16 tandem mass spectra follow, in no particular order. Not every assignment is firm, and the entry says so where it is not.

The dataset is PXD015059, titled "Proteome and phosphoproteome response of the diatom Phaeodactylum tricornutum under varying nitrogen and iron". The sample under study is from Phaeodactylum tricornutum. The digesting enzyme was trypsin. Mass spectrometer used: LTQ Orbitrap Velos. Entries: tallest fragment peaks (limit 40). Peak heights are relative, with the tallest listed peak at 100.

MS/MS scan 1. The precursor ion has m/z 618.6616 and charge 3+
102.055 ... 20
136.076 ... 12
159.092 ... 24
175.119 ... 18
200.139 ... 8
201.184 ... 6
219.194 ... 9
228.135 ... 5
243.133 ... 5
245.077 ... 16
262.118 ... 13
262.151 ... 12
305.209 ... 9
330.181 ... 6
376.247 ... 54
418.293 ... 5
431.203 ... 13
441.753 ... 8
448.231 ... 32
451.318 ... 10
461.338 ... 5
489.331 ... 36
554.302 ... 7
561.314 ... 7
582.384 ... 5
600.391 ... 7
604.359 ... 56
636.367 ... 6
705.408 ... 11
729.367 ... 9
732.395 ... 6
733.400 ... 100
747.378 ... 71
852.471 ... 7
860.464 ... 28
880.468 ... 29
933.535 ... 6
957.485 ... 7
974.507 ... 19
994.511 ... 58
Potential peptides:
1. [iTRAQ8plex]-AIDEFNLEGIWSR	99%
Chemical formula: C77[13C]7H128N21[15N]O25 | Calculated monoisotopic mass: 1852.9626 Da | Protein: ABC transporter domain-containing protein (PTTT1_LOCUS4384, A0A8J9TDT9) | Position in protein: 350-362 | Measured neutral mass: 1852.963 Da
Ions assigned: b4 (733.40) | y6 (747.38) | b6 (994.51) | b3 (604.36) | b1 (376.25) | b2 (489.33) | y3 (448.23) | b5 (880.47) | y7 (860.46) | W immonium (159.09) | E immonium (102.06) | y8 (974.51) | y1 (175.12) | internal DE (245.08) | internal FN (262.12) | y3-17 (431.20) | y2 (262.15) | a4 (705.41) | y6-18 (729.37) | internal NL-28 (200.14) | y4 (561.31) | a5 (852.47) | y8-17 (957.49) | internal NL (228.14) | a2 (461.34) | internal LE (243.13)

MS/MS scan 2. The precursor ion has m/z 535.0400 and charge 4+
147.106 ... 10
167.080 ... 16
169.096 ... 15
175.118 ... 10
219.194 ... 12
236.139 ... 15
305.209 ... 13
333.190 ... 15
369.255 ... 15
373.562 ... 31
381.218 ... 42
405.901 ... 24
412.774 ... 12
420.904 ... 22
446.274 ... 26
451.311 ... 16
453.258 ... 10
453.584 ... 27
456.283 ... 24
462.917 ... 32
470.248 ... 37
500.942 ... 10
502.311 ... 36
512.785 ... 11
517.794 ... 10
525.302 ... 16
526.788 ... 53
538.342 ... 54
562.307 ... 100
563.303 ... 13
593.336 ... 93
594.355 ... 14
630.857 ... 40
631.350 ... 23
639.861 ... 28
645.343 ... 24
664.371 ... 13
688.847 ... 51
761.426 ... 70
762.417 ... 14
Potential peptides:
1. [iTRAQ8plex]-K[iTRAQ8plex]SSSS[Phospho]PNPAFLASR	70%
2. [iTRAQ8plex]-K[iTRAQ8plex]SSS[Phospho]SPNPAFLASR	20%
3. [iTRAQ8plex]-K[iTRAQ8plex]SS[Phospho]SSPNPAFLASR	5%
The site of the modification is ambiguous.
Protein: Uncharacterized protein (PHATRDRAFT_39734, B7G9H1) | Position in protein: 438-451 | Measured neutral mass: 2136.131 Da
Ions assigned, assuming the first: y5 (593.34) | y7 (761.43) | b7^2+ (688.85) | y7^2+ (381.22) | b7-98^2+ (639.86) | y4 (446.27) | b3^2+ (456.28) | b1^2+ (369.26) | y3 (333.19) | intact tag (305.21) | y6 (664.37) | b2^2+ (412.77) | y1 (175.12)

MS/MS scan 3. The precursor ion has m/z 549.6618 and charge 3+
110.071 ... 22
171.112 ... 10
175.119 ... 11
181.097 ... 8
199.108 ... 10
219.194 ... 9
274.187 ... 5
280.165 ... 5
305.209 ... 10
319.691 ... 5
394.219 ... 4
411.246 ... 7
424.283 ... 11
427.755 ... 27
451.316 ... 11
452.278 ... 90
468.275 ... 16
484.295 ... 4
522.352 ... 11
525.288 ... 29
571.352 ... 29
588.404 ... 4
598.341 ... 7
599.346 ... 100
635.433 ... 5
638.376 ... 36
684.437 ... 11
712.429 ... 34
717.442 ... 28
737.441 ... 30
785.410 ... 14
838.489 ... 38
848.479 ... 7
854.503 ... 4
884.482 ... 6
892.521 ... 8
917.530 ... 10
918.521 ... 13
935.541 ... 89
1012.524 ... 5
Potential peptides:
1. [iTRAQ8plex]-FFLPTVLNHVR	99%
Chemical formula: C72[13C]7H123N20[15N]O17 | Calculated monoisotopic mass: 1645.9611 Da | Protein: GOLD domain-containing protein (PTTT1_LOCUS13670, A0A8J9X334) | Position in protein: 146-156 | Measured neutral mass: 1645.964 Da
Ions assigned: b2 (599.35) | b1 (452.28) | y8 (935.54) | y7 (838.49) | y5 (638.38) | b3 (712.43) | y6 (737.44) | y4 (525.29) | a2 (571.35) | H immonium (110.07) | y8^2+ (468.28) | y8-17 (918.52) | a3 (684.44) | a1 (424.28) | y1 (175.12) | internal PT-28 (171.11) | internal PT (199.11) | y8-18 (917.53) | internal PT-18 (181.10) | b5-18 (892.52) | y3 (411.25) | y2 (274.19) | y5^2+ (319.69) | y3-17 (394.22)

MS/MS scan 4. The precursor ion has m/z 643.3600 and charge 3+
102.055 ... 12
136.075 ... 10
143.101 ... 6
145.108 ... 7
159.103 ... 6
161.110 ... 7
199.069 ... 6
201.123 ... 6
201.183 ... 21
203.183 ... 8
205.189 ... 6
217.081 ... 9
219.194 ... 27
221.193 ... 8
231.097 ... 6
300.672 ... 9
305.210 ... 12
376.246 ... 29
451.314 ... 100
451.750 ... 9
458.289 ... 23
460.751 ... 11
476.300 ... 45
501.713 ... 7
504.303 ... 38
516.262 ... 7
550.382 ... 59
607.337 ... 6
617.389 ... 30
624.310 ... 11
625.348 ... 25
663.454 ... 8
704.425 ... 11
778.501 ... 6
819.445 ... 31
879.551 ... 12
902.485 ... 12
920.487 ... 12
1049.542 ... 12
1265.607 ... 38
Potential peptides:
1. [iTRAQ8plex]-AQLSDTETDLVK[iTRAQ8plex]	99%
Chemical formula: C69[13C]14H142N20[15N]2O29 | Calculated monoisotopic mass: 1927.0723 Da | Protein: Acetyl-coa carboxylase (ACC1, B7G7S4) | Position in protein: 980-991 | Measured neutral mass: 1927.058 Da
Ions assigned: y1 (451.31) | y2 (550.38) | b2 (504.30) | b9 (1265.61) | b5 (819.45) | b3 (617.39) | b1 (376.25) | intact tag (305.21) | b7 (1049.54) | E immonium (102.06) | b6 (920.49) | b6-18 (902.49) | y5 (879.55) | b4 (704.43) | internal DT (217.08) | y3 (663.45) | y4 (778.50) | internal TE (231.10) | internal LS (201.12) | internal DT-18 (199.07)

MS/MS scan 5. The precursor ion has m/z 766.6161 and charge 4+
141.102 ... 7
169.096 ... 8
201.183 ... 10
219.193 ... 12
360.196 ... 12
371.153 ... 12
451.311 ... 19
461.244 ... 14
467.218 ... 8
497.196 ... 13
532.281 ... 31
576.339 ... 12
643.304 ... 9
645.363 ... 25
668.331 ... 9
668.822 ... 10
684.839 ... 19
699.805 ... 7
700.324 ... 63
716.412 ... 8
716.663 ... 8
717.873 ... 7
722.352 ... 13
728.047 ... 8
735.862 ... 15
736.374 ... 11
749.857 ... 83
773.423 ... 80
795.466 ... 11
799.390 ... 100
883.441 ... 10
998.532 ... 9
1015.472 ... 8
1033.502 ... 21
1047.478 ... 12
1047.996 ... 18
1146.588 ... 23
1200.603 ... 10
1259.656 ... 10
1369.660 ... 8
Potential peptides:
1. [iTRAQ8plex]-RDPATYM[Oxidation]EDVVPASDGS[Phospho]VGALATGGAR	80%
2. [iTRAQ8plex]-RDPATYM[Oxidation]EDVVPAS[Phospho]DGSVGALATGGAR	15%
The site of the modification is ambiguous.
Protein: Uncharacterized protein (PHATRDRAFT_47648, B7G4E3) | Position in protein: 424-450 | Measured neutral mass: 3062.435 Da
Ions assigned, assuming the first: b11^2+ (799.39) | b10^2+ (749.86) | y9 (773.42) | b9^2+ (700.32) | y6 (532.28) | y7 (645.36) | y16-98^2+ (684.84) | y5 (461.24) | y4 (360.20) | b2 (576.34) | b17-98^2+ (1047.48) | internal PASD (371.15) | b13^2+ (883.44) | y12-98 (998.53) | internal PA (169.10) | internal PA-28 (141.10)

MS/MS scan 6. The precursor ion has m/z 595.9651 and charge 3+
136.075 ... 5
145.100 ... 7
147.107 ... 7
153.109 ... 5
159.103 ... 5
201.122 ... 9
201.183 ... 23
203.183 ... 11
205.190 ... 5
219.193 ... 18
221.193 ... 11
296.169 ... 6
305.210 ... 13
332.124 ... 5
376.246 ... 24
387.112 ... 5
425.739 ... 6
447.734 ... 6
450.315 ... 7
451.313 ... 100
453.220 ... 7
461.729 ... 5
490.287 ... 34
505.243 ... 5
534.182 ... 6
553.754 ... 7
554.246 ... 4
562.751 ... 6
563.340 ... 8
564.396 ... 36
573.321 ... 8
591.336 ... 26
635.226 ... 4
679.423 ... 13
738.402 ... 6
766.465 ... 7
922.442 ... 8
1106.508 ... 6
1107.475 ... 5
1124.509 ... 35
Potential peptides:
1. [iTRAQ8plex]-ANTFS[Phospho]DSDIK[iTRAQ8plex]	95%
Chemical formula: C60[13C]14H121N18[15N]2O28P | Calculated monoisotopic mass: 1784.8807 Da | Protein: Ion transport domain-containing protein (PTTT1_LOCUS22986, A0A8J9T3C2) | Position in protein: 436-445 | Measured neutral mass: 1784.873 Da
Ions assigned: y1 (451.31) | y2 (564.40) | b8-98 (1124.51) | b2 (490.29) | b3 (591.34) | b1 (376.25) | y3 (679.42) | intact tag (305.21) | a3 (563.34) | b3-18 (573.32) | b6-98 (922.44) | b4 (738.40)

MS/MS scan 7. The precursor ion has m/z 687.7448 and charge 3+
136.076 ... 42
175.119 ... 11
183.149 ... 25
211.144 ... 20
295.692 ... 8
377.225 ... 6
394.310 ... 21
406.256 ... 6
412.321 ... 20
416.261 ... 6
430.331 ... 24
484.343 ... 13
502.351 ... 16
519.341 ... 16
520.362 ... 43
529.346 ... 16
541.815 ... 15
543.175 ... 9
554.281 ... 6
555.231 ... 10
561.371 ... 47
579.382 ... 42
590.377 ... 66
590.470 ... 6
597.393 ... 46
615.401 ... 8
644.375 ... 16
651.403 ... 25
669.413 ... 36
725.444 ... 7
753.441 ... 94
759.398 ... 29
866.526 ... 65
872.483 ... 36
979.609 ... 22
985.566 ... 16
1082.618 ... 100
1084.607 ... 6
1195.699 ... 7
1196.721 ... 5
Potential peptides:
1. [iTRAQ8plex]-TLAYLLPLLDDILQR	99%
Chemical formula: C89[13C]7H161N22[15N]O26 | Calculated monoisotopic mass: 2060.2188 Da | Protein: P-loop containing nucleoside triphosphate hydrolase protein (PHATRDRAFT_45898, B7FZ31) | Position in protein: 143-157 | Measured neutral mass: 2060.213 Da
Ions assigned: y9 (1082.62) | b4 (753.44) | b3 (590.38) | b5 (866.53) | Y immonium (136.08) | y7 (872.48) | y6 (759.40) | internal LP-28 (183.15) | b6 (979.61) | internal LP (211.14) | y4 (529.35) | y5 (644.38) | b2 (519.34) | y8 (985.57) | y9^2+ (541.82) | y1 (175.12) | a4 (725.44) | y10 (1195.70) | b1 (406.26) | y3 (416.26) | internal PLLDD (554.28)

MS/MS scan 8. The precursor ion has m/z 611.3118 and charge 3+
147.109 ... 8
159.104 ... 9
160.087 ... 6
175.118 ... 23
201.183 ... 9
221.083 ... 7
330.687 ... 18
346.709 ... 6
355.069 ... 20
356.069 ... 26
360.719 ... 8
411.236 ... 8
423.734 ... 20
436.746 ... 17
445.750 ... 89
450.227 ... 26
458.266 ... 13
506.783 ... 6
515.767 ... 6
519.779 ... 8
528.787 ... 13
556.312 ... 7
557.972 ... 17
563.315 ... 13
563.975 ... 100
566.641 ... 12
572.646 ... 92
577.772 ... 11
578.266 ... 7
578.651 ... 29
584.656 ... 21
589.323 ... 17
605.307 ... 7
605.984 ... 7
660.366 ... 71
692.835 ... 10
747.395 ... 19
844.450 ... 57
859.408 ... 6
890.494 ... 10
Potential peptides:
1. [iTRAQ8plex]-RSATTS[Phospho]PSPISSTR	95%
Chemical formula: C65[13C]7H127N23[15N]O29P | Calculated monoisotopic mass: 1830.9144 Da | Protein: tRNA-guanine(15) transglycosylase-like domain-containing protein (PTTT1_LOCUS28625, A0A8J9S7A9) | Position in protein: 10-23 | Measured neutral mass: 1830.914 Da
Ions assigned: b6-98^2+ (445.75) | y6 (660.37) | y8 (844.45) | parent-98^3+ (578.65) | y4 (450.23) | y1 (175.12) | y7 (747.40) | y6^2+ (330.69) | y5 (563.32) | b8-18^2+ (577.77) | b6-98 (890.49) | b4^2+ (360.72) | b5^2+ (411.24) | parent-18^3+ (605.31) | b8-17^2+ (578.27)

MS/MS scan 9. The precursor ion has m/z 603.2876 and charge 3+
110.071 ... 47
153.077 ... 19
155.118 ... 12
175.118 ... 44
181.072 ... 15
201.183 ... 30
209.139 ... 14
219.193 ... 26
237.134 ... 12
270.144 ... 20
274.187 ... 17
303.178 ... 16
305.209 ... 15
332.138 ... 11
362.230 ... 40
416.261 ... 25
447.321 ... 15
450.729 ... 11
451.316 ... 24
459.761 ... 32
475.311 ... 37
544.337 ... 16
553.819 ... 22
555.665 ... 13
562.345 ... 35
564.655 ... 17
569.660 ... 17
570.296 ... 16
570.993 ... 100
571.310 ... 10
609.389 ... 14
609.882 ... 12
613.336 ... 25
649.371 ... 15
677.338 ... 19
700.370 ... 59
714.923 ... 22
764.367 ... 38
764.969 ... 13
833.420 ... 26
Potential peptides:
1. [iTRAQ8plex]-GLSSDS[Phospho]LSNM[Oxidation]IQR	80%
2. [iTRAQ8plex]-GLSS[Phospho]DSLSNM[Oxidation]IQR	20%
The site of the modification is ambiguous.
Protein: Uncharacterized protein (PHATRDRAFT_bd1686, B7S450) | Position in protein: 336-348 | Measured neutral mass: 1806.841 Da
Ions assigned, assuming the first: y6-64 (700.37) | y1 (175.12) | b1 (362.23) | y6 (764.37) | b2 (475.31) | b3 (562.35) | b6-98 (833.42) | y3 (416.26) | y5-64 (613.34) | y5 (677.34) | y2 (303.18) | b3-18 (544.34) | b4 (649.37) | intact tag (305.21) | a2 (447.32)

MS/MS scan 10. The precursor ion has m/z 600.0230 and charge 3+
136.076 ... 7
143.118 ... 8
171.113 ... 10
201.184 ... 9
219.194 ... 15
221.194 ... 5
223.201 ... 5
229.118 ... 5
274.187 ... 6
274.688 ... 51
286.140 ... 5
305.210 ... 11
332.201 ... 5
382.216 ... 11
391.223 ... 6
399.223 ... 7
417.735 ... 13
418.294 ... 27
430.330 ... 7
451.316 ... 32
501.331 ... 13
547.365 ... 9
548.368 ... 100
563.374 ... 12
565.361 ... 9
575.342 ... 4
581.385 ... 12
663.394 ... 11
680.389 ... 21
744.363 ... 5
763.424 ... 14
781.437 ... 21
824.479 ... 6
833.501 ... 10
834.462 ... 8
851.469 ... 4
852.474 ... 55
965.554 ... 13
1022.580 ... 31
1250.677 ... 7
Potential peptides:
1. [iTRAQ8plex]-LFDTALGLDPK[iTRAQ8plex]	99%
Chemical formula: C69[13C]14H136N18[15N]2O23 | Calculated monoisotopic mass: 1797.0498 Da | Protein: Ancillary SecYEG translocon subunit/Cell division coordinator CpoB TPR domain-containing protein (PTTT1_LOCUS40131, A0A8J9SBI4) | Position in protein: 301-311 | Measured neutral mass: 1797.047 Da
Ions assigned: y2 (548.37) | b5 (852.47) | y2^2+ (274.69) | y1 (451.32) | b7 (1022.58) | b1 (418.29) | b3 (680.39) | b4 (781.44) | b4-18 (763.42) | b6 (965.55) | y3 (663.39) | intact tag (305.21) | y5 (833.50) | internal LG (171.11) | b2 (565.36) | internal LG-28 (143.12) | b5-18 (834.46) | b9 (1250.68) | internal LGLD (399.22) | a5 (824.48) | internal GLD (286.14) | y3^2+ (332.20) | internal LD (229.12)

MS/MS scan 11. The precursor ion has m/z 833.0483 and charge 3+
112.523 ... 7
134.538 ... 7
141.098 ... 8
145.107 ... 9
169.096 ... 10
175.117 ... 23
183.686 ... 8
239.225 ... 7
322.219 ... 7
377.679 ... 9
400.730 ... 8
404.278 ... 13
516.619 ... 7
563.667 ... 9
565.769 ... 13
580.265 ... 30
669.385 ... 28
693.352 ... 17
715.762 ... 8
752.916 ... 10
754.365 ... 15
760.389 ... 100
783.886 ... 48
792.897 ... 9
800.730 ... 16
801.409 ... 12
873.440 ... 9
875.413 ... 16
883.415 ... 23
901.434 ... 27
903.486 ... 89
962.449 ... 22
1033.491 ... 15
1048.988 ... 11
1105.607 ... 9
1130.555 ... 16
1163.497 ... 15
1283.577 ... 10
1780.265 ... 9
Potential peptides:
1. [iTRAQ8plex]-M[Oxidation]TNSFPTTS[Phospho]PASDPTTTANR	60%
2. [iTRAQ8plex]-M[Oxidation]TNSFPTT[Phospho]SPASDPTTTANR	15%
3. [iTRAQ8plex]-M[Oxidation]TNSFPT[Phospho]TSPASDPTTTANR	10%
The site of the modification is ambiguous.
Protein: Auxin efflux carrier (PTTT1_LOCUS11874, A0A8J9S2U7) | Position in protein: 359-378 | Measured neutral mass: 2496.123 Da
Ions assigned, assuming the first: y7 (760.39) | b5 (901.43) | b5-18 (883.42) | y1 (175.12) | y9 (962.45) | y8 (875.41) | y10 (1033.49) | b4 (754.37) | y11^2+ (565.77) | a5 (873.44)

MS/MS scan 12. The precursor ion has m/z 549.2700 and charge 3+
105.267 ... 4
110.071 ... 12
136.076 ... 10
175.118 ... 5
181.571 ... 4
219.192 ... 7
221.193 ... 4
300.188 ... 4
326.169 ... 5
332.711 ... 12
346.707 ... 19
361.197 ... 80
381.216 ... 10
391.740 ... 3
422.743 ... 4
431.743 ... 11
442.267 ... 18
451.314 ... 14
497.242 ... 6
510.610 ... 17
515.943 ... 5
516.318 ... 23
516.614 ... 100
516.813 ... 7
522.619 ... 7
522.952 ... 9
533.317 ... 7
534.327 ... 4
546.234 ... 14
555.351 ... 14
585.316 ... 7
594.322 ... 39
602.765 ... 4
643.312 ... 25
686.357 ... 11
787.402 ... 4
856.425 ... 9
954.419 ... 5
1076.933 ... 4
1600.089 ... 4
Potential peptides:
1. [iTRAQ8plex]-HIHS[Phospho]TPLDWR	90%
Chemical formula: C64[13C]7H109N21[15N]O21P | Calculated monoisotopic mass: 1644.8080 Da | Protein: Uncharacterized protein (PHATRDRAFT_43146, B7FQS7) | Position in protein: 128-137 | Measured neutral mass: 1644.788 Da
Ions assigned: parent-98^3+ (516.61) | y2 (361.20) | b8-98^2+ (594.32) | b8^2+ (643.31) | b3^2+ (346.71) | b1 (442.27) | b2 (555.35) | y8^2+ (546.23) | H immonium (110.07) | y5 (686.36) | b5-98^2+ (431.74) | b4-98^2+ (381.22) | y7-98 (856.43) | y8-98^2+ (497.24) | internal PLD (326.17) | y1 (175.12) | y6 (787.40)

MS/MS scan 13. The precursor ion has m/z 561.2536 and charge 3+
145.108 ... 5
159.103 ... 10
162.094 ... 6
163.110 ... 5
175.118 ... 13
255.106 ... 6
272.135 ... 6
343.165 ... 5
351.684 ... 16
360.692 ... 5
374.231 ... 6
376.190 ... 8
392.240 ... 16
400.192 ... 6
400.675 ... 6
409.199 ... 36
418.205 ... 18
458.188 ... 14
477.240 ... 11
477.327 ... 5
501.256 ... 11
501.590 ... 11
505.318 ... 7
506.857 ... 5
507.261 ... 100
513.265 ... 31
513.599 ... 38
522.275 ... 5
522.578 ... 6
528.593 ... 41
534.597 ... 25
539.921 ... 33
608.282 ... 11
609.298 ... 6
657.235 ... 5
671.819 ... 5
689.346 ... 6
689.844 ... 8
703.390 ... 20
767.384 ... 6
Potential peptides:
1. [iTRAQ8plex]-SLM[Oxidation]DDRS[Phospho]TSNR	95%
Chemical formula: C55[13C]7H109N21[15N]O28PS | Calculated monoisotopic mass: 1680.7445 Da | Measured neutral mass: 1680.739 Da
Ions assigned: parent-98^3+ (528.59) | y7-98^2+ (409.20) | parent-64^3+ (539.92) | b4-64 (703.39) | b1 (392.24) | y6-98^2+ (351.68) | y7^2+ (458.19) | y1 (175.12) | y4 (477.24) | y3 (376.19) | b2 (505.32) | b4 (767.38) | y6^2+ (400.68) | y2-17 (272.14) | a2 (477.33)

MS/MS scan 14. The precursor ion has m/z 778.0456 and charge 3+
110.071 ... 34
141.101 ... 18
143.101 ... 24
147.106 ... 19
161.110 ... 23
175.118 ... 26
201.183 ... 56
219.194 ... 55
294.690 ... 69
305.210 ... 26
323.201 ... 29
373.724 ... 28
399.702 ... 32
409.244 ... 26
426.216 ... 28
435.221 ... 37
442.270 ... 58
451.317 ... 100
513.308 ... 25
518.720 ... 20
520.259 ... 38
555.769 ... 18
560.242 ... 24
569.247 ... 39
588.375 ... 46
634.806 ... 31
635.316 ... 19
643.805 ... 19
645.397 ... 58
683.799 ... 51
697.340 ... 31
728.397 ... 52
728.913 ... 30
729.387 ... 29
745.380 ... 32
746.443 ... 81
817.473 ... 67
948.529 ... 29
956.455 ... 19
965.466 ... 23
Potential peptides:
1. [iTRAQ8plex]-HATDS[Phospho]ASTAGTMATGHK[iTRAQ8plex]	95%
Chemical formula: C79[13C]14H155N28[15N]2O35PS | Calculated monoisotopic mass: 2331.1140 Da | Protein: alkaline phosphatase (PHATRDRAFT_49678, B7GBF3) | Position in protein: 301-317 | Measured neutral mass: 2331.115 Da
Ions assigned: y1 (451.32) | y4 (746.44) | y2^2+ (294.69) | y5 (817.47) | y3 (645.40) | b1 (442.27) | b11-18^2+ (683.80) | y2 (588.38) | b8-18^2+ (569.25) | b6-98^2+ (435.22) | H immonium (110.07) | parent-98^3+ (745.38) | b5-98^2+ (399.70) | y3^2+ (323.20) | b4 (729.39) | y6 (948.53) | y4^2+ (373.72) | y5^2+ (409.24) | intact tag (305.21) | b2 (513.31) | b7-18^2+ (518.72)

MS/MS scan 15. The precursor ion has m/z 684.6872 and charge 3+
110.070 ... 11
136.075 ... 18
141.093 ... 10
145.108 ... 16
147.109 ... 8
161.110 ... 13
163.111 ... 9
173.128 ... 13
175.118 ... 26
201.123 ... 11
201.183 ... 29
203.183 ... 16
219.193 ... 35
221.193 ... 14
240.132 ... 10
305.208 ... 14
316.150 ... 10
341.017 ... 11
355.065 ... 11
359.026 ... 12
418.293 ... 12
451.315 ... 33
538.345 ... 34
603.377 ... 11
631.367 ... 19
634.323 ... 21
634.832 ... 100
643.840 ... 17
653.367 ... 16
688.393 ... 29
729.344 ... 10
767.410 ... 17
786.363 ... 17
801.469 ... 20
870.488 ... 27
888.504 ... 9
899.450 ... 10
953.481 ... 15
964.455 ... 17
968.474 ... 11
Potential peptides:
1. [iTRAQ8plex]-ST[Phospho]GVGLSIDANDSK[iTRAQ8plex]	55%
2. [iTRAQ8plex]-S[Phospho]TGVGLSIDANDSK[iTRAQ8plex]	40%
The site of the modification is ambiguous.
Protein: Uncharacterized protein (PTTT1_LOCUS36933, A0A8J9THV3) | Position in protein: 72-85 | Measured neutral mass: 2051.040 Da
Ions assigned, assuming the first: y2 (538.35) | y1 (451.32) | b5-98 (688.39) | b6-98 (801.47) | b4-98 (631.37) | b5 (786.36) | y4 (767.41) | y3 (653.37) | y6 (953.48) | intact tag (305.21) | b7-18 (968.47) | b4 (729.34) | b6 (899.45) | internal SID (316.15) | b7-98 (888.50)

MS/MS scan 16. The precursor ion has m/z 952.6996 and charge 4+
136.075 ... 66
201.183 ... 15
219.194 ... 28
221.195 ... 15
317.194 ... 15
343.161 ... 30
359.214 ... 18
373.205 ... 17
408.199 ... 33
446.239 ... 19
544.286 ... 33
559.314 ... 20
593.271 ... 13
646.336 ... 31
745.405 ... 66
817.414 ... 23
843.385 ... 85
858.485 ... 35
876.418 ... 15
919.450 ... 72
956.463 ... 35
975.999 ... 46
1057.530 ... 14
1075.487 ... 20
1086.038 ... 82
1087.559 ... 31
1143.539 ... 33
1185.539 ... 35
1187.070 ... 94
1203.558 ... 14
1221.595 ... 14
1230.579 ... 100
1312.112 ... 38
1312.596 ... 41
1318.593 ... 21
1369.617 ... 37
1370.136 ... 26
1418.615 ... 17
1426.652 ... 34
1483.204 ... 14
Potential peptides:
1. [iTRAQ8plex]-S[Phospho]ASNVLNDYSSDGYLSK[iTRAQ8plex]DQEEEEIEAAR	50%
2. [iTRAQ8plex]-SAS[Phospho]NVLNDYSSDGYLSK[iTRAQ8plex]DQEEEEIEAAR	45%
The site of the modification is ambiguous.
Protein: Uncharacterized protein (PHATRDRAFT_42970, B7FQ67) | Position in protein: 109-136 | Measured neutral mass: 3806.769 Da
Ions assigned, assuming the first: y19^2+ (1230.58) | y18^2+ (1187.07) | b5 (843.39) | y16^2+ (1086.04) | y13^2+ (919.45) | Y immonium (136.08) | b5-98 (745.41) | y14^2+ (976.00) | y20^2+ (1312.11) | y21^2+ (1369.62) | b8 (1185.54) | b6-98 (858.49) | b6 (956.46) | y22^2+ (1426.65) | y17^2+ (1143.54) | b4-98 (646.34) | b8-98 (1087.56) | internal LND (343.16) | y7 (817.41) | y11 (1318.59) | y9 (1075.49) | y5 (559.31) | y4 (446.24) | b10-17 (1418.62) | y3 (317.19) | y15^2+ (1057.53) | y23^2+ (1483.20) | y10 (1203.56) | y19-18^2+ (1221.60) | y10-18^2+ (593.27)